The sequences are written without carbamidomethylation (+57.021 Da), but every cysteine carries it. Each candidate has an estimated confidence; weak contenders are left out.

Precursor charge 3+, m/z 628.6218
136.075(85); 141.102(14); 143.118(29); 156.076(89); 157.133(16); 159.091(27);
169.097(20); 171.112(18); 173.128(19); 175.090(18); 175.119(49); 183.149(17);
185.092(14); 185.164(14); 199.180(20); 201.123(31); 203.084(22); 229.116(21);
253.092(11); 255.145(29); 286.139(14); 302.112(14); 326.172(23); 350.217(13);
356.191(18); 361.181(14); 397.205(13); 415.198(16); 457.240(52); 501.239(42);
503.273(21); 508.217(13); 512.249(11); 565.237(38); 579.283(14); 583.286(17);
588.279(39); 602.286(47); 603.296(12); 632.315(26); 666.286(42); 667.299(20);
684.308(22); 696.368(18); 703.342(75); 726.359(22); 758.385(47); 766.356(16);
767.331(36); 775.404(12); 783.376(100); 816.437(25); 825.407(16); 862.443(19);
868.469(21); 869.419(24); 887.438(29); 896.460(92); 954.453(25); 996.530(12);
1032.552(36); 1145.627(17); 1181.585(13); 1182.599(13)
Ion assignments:
136.08	imm Y
141.10	a2
159.09	imm W
169.10	b2
175.12	y1
326.17	internal PID
361.18	y3
397.21	b4
415.20	internal IDW
501.24	y5-CH4SO
508.22	y4
512.25	internal PIDW
565.24	y5
583.29	b5
602.29	y6-CH4SO
666.29	y6
696.37	b6
767.33	y7
825.41	b7
954.45	b8
Top candidate: APIDWIEEYTTGM[Oxidation]ADR
Chance of being right: 0.99
Runners-up: n/a
Modified residues: oxidation on M13
Elemental formula: C82H122N20O29S
Bond coverage: 12 of 15
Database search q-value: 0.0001
Neutral mass: 1882.844 Da
Order not shown by the fragments: A1-P2, I3-D4, A14-D15

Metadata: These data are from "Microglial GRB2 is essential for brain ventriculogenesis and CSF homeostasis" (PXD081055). Material from Mus musculus was analysed. The sample: material: whole brain; genotype: wild type (Grb2 fl/fl control). For digestion, trypsin was used. How were the spectra acquired? On Q Exactive Plus, using HCD.